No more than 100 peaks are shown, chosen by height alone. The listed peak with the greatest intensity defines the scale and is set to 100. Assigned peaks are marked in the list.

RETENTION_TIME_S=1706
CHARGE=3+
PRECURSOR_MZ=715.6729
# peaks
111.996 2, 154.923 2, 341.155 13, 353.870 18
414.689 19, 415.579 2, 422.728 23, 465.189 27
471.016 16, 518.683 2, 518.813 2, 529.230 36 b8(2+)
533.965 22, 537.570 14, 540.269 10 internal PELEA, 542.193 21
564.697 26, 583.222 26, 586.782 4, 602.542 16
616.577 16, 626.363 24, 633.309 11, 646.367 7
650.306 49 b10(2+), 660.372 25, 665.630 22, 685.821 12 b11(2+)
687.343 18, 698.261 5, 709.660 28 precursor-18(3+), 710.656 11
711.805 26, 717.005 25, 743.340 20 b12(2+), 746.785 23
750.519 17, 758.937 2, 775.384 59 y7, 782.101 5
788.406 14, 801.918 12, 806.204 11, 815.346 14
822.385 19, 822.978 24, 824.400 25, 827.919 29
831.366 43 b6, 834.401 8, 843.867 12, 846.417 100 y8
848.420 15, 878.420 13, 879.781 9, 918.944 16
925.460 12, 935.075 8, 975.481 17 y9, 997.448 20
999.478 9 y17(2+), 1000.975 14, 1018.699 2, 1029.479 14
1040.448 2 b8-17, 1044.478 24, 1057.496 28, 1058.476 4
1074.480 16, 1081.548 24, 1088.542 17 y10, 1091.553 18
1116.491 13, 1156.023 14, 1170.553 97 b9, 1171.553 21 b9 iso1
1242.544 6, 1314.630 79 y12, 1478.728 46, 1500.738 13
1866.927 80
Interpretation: FYKDNYPELEADAEAEIK (90%)
Modifications: none
Formula: C97H141N21O34
Monoisotopic mass: 2143.9950 Da
Backbone bonds with an ion: 7 of 17
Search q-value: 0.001
Neutral mass: 2143.997 Da
Residues whose order the peaks leave open: Y2-Y6, P7-E8, A13-K18

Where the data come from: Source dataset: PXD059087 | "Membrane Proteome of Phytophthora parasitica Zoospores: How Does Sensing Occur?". The sample under study is from Phytophthora nicotianae. Recorded for this sample: material: zoospore cell body membrane fraction; time: zoospore stage; medium: V8 liquid medium, then 2% water agar for 7 days, zoospores released in water; extract: membrane-enriched (Mem-PER), SDS-PAGE gel band in-gel tryptic digest. Protein cleavage by trypsin. Acquisition was done on timsTOF Pro.